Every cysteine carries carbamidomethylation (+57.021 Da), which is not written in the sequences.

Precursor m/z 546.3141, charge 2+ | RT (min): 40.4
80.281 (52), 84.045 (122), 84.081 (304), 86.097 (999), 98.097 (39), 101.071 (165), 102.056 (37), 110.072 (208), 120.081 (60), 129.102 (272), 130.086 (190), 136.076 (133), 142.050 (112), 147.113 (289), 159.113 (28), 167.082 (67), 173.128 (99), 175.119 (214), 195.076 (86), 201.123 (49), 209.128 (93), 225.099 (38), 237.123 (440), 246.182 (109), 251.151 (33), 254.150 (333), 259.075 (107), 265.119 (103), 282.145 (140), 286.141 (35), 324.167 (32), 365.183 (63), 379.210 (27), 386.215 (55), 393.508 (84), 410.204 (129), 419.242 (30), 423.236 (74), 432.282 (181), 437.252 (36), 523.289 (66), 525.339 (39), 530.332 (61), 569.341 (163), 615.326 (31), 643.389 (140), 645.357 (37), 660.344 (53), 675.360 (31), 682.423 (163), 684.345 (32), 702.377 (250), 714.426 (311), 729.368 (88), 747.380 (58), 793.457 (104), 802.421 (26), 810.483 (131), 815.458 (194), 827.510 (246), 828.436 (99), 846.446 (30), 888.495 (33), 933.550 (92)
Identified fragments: 84.05 is imm Q-NH3, 86.10 is imm L/I, 101.07 is imm Q, 136.08 is imm Y, 175.12 is y1+, 237.12 is a2+, 265.12 is b2+, 643.39 is y5+, 714.43 is y6+, 810.48 is y7-NH3+, 827.51 is y7+
Likeliest peptide: TYIALQQVR
Probability: 0.95
Alternative assignments: -
Modifications: none
Chemical formula: C49H82N14O14
Stretches of unproven order: T1-Y2, L5-V8

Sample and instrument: The biological source of the sample is Schistosoma mansoni. Recorded for this sample: material: esophageal fragment; time: adult, 45 days after mouse infection. Digest: trypsin.